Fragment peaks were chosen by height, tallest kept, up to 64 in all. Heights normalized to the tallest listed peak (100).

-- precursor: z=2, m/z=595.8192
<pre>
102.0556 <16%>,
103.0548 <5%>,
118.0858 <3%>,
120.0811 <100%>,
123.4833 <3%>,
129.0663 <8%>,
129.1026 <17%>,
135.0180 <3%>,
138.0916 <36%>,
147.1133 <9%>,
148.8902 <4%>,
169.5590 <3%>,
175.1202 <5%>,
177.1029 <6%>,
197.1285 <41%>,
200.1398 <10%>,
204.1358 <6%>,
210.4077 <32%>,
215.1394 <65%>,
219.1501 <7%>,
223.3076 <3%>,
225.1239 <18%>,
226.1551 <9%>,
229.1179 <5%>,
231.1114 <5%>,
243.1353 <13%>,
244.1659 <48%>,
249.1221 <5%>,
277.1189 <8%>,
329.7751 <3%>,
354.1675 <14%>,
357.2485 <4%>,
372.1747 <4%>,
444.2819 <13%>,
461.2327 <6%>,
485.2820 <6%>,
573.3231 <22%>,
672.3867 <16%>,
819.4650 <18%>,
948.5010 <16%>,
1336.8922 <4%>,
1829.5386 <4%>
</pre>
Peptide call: EIEFVESLPK
Estimated probability: 0.99
Chemical formula: C55H87N11O18 | Error: +0.7 ppm | Intensity explained: 67% | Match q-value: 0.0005 | Protein: Uncharacterized acyl--CoA ligase YtcI (ytcI, C0SPB0) | Location: 496-505 | Residues whose order the peaks leave open: E1-I2
Annotated peaks:
147.1133	y1
244.1659	y2
357.2485	y3
444.2819	y4
573.3231	y5
672.3867	y6
819.4650	y7
948.5010	y8
243.1353	b2
372.1747	b3
129.1026	y1-H2O
226.1551	y2-H2O
225.1239	b2-H2O
354.1675	b3-H2O
102.0556	a1
215.1394	a2
229.1179	internal VE
249.1221	internal EF-CO
277.1189	internal EF
120.0811	immonium F

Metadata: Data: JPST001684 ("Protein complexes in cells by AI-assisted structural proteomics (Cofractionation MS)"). Species of origin: Bacillus subtilis subsp. subtilis str. 168. Recorded for this sample: strain: 168. The proteins were cleaved with trypsin. The experiment used Q Exactive as its mass spectrometer.